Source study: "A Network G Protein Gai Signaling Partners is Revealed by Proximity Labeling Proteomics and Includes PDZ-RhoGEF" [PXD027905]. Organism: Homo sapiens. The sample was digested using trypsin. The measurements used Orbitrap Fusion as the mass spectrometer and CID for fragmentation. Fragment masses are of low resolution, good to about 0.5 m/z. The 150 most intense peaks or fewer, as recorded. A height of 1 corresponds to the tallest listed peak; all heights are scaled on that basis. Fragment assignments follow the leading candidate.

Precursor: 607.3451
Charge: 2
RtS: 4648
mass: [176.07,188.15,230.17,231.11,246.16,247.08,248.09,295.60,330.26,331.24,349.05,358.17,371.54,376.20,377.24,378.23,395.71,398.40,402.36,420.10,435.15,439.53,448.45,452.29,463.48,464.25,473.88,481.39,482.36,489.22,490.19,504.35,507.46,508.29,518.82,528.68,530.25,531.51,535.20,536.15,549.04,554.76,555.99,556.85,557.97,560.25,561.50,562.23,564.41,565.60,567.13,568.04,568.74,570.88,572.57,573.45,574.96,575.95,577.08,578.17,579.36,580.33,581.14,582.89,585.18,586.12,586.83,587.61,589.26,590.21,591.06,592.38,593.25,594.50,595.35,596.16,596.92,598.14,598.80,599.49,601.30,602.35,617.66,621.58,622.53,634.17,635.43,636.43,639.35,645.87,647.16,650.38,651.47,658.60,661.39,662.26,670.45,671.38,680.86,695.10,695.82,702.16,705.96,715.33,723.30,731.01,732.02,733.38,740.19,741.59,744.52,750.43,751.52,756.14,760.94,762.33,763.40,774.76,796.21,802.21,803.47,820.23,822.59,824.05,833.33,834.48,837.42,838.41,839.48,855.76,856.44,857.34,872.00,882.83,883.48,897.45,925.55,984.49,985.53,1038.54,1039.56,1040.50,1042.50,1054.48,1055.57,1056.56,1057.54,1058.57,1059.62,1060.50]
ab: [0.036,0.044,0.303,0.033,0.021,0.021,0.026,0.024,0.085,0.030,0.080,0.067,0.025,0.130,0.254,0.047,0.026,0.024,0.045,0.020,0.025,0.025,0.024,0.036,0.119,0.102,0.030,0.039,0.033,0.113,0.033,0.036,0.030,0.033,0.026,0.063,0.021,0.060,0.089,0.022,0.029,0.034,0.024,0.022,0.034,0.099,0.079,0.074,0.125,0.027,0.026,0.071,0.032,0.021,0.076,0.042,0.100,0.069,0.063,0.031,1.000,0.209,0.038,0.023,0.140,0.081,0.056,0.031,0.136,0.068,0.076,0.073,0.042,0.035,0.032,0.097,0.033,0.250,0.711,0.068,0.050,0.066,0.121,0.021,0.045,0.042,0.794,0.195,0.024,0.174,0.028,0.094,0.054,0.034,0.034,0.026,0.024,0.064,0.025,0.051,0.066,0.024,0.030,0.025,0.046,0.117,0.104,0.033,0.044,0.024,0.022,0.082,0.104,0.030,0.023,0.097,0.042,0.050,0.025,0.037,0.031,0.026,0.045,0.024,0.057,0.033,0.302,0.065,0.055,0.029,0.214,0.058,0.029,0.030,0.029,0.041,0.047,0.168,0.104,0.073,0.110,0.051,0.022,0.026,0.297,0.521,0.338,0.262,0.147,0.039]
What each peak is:
- y2, 463.48
- y3, 564.41
- y4, 635.43
- y5, 750.43
- y6, 837.42
- b1, 377.24
- b3, 579.36
- b4, 650.38
- b5, 751.52
- y1 or y5²⁺, 376.20
- parent-H2O²⁺, 598.80
- b1 iso1, 378.23
- y3 iso1, 565.60
- b3 iso1, 580.33
- y4 iso1, 636.43
Hits:
* (+229.16)-FSDATSK(+229.16) [near certain, 99%]
Elemental formula: C48[13C]8H90N10[15N]2O17
Calculated monoisotopic mass: 1212.6756 Da
Precursor error: +0.0 ppm
Explained intensity: 33%
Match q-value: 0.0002
Taxon: Homo sapiens
Observed mass: 1212.676 Da